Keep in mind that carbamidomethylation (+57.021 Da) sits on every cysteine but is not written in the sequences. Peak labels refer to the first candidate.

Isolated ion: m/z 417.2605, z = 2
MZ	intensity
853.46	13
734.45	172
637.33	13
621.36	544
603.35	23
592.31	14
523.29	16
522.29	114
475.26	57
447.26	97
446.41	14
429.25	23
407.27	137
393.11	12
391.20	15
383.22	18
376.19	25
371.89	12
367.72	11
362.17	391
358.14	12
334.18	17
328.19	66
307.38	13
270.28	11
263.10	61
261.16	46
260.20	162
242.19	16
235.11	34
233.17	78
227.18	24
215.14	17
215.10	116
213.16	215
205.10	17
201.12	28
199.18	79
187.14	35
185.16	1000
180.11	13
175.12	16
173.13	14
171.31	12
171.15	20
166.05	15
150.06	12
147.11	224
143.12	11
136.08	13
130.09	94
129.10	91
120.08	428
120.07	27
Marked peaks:
y1: 147.11
y2: 260.20
y3: 407.27
y4: 522.29
y5: 621.36
y6: 734.45
y6^2+: 367.72
b2: 213.16
y1-H2O: 129.10
y1-NH3: 130.09
y2-H2O: 242.19
y5-H2O: 603.35
a2: 185.16
int VD: 215.10
int FI-CO: 233.17
int DF-CO: 235.11
int FI: 261.16
int DF: 263.10
int IVD: 328.19
int VDF: 362.17
int DFI: 376.19
int IVDF: 475.26
imm F: 120.08
Best hit: VIVDFIK 99%
Elemental formula: C41H68N8O10 | Mass error: +0.7 ppm | Matched intensity: 86% | Backbone bonds with an ion: 6 of 6 | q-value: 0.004 | Observed mass: 832.506 Da | Termini: one end was not made by the enzyme | Order not shown by the fragments: none

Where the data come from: The digest was prepared with trypsin. Measured on Q Exactive HF (HCD).